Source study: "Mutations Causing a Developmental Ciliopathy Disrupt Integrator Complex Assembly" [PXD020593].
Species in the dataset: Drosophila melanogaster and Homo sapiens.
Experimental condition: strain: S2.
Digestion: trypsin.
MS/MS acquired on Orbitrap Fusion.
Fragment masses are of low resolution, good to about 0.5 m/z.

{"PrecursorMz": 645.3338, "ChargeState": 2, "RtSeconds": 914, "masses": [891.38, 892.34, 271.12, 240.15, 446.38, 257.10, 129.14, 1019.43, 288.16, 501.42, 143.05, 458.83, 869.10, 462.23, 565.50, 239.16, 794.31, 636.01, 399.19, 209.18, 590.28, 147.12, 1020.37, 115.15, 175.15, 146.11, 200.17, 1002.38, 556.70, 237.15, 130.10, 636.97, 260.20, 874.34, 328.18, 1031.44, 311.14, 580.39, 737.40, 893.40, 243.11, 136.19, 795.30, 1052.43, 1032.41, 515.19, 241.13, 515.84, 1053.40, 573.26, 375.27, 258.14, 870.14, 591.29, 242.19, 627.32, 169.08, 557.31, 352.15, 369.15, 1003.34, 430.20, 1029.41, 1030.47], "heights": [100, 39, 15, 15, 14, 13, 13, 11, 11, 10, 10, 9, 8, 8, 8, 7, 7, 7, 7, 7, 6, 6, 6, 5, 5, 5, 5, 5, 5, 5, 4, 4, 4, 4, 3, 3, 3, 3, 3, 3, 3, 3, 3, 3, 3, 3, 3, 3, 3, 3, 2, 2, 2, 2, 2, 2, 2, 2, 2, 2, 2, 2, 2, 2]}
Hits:
#1 AAQQPGFQSSLR, very strong, 99%
Modifications: none
Calculated monoisotopic mass: 1288.6524 Da
Precursor error: +0.5 ppm
Intensity explained: 58%
Bond coverage: 10 of 11
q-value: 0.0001
Neutral mass: 1288.653 Da
Assignments: 115.15 (a_2), 143.05 (b_2), 175.15 (y_1), 243.11 (a_3), 271.12 (b_3), 288.16 (y_2), 369.15 (y_6²⁺), 375.27 (y_3), 399.19 (b_4), 446.38 (y_8²⁺), 462.23 (y_4), 501.42 (y_9-H2O²⁺), 573.26 (y_5-NH3), 590.28 (y_5), 591.29 (y_5 13C), 737.40 (y_6), 794.31 (y_7), 795.30 (y_7 13C), 891.38 (y_8), 892.34 (y_8 13C), 1019.43 (y_9), 1020.37 (y_9 13C)